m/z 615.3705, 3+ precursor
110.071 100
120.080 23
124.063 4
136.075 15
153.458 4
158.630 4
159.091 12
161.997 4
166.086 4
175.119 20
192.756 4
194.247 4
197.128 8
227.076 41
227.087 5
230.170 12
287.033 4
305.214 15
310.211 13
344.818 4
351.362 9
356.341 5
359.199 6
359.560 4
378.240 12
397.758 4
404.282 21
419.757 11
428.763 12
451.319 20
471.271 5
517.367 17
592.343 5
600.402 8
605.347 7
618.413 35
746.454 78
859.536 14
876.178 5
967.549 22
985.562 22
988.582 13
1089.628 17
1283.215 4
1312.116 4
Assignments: 175.119 y1 | 746.454 y6 | 859.536 y7 | 988.582 y8 | 1089.628 y9 | 404.282 b1 | 517.367 b2 | 618.413 b3 | 378.240 b4(2+) | 428.763 b5(2+) | 985.562 b6 | 600.402 b3-H2O | 419.757 b5-H2O(2+) | 967.549 b6-H2O | 197.128 int(PV) | 310.211 int(IPV) | 110.071 imm. H | 136.075 imm. Y | 305.214 intact tag
Leading candidate: [TMTpro]-VLTHTEIPVIVYR
Reliability: firm
Runners-up: -
Formula: C80[13C]7H143N19[15N]2O22; Calculated mass: 1843.0892 Da; Precursor mass error: +0.2 ppm; Intensity explained: 69%; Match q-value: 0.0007

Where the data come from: The digestion used trypsin. Instrument of acquisition: Orbitrap Exploris 480. Processing: isotope clusters collapsed and converted to charge 1; other peaks left as measured.